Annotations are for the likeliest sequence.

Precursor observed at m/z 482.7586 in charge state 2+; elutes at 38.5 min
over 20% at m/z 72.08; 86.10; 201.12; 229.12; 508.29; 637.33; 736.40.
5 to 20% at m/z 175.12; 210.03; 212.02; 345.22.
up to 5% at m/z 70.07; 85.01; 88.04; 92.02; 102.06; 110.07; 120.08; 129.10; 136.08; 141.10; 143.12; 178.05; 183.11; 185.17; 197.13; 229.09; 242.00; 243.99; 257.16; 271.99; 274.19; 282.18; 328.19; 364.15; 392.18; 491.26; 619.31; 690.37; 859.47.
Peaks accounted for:
y1+ +R: 175.12
y2+ +V: 274.19
y3+ +A: 345.22
y4+ +Y: 508.29
y5+ +E: 637.33
y6+ +V: 736.40
b2+ +DL: 229.12
b3+ +V: 328.19
y2-NH3+: 257.16
y4-NH3+: 491.26
y5-H2O+: 619.31
a1+: 88.04
a2+: 201.12
int EYA: 364.15
int VEY: 392.18
imm. V: 72.08
imm. L/I: 86.10
imm. E: 102.06
imm. Y: 136.08
Best candidate: DLVEYAVR (prob. 99%)
Modified residues: none | Calculated mass: 963.5025 Da | Precursor error: +0.1 ppm | Intensity explained: 87% | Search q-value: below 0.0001 | Source protein: F420-dependent glucose-6-phosphate dehydrogenase (fgd, A0A9R0NWI9) | Residues: 17-24 | Organism: Amycolatopsis mediterranei | Order taken from the database: D1-L2

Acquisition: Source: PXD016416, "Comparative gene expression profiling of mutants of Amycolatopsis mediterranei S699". The biological source of the sample is Amycolatopsis mediterranei S699. Recorded for this sample: material: cells. The protein sample was treated with trypsin for digestion. Measurements were performed with Q Exactive as the instrument.